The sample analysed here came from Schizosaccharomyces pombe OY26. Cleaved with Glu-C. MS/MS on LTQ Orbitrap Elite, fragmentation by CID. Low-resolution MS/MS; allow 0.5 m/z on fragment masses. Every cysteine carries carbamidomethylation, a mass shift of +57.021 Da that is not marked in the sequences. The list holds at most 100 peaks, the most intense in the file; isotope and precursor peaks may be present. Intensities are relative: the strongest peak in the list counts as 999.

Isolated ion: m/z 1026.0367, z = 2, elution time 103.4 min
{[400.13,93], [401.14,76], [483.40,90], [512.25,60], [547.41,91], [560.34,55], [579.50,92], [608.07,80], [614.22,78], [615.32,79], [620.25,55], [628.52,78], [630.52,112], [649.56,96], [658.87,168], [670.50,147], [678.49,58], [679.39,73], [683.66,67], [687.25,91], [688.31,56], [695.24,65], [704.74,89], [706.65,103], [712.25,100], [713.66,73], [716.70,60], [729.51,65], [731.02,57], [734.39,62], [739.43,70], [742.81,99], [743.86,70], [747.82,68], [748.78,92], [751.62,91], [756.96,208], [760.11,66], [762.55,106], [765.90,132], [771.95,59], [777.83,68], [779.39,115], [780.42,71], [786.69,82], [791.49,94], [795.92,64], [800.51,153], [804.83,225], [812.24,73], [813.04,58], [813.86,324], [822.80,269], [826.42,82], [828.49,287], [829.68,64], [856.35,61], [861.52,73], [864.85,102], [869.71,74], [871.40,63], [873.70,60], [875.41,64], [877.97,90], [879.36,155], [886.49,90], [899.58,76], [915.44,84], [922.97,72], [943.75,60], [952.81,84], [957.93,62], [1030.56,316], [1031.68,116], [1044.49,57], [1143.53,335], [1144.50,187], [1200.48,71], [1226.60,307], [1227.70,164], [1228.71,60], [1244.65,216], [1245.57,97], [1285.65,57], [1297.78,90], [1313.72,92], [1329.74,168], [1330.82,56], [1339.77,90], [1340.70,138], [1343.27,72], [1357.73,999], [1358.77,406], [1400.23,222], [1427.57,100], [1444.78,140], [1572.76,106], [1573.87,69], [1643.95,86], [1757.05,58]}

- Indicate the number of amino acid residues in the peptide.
  Peptide length = 18 residues.

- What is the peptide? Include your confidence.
  [Acetyl]-TEKARTVSDLTISQAIFE
Match confidence: high, 98%
Other contenders: none

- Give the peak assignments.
  - 729.51: b6
- 800.51: a7
- 826.42: y15++
- 828.49: b7
- 829.68: b7 M+1
- 915.44: b8
- 1030.56: b9
- 1031.68: b9 M+1
- 1143.53: b10
- 1144.50: b10 M+1
- 1226.60: b11-H2O
- 1227.70: b11-H2O M+1
- 1244.65: b11
- 1245.57: b11 M+1
- 1329.74: a12
- 1339.77: b12-H2O
- 1340.70: b12-NH3
- 1357.73: b12
- 1358.77: b12 M+1
- 1444.78: b13
- 1572.76: b14
- 1573.87: b14 M+1
- 1643.95: b15
- 1757.05: b16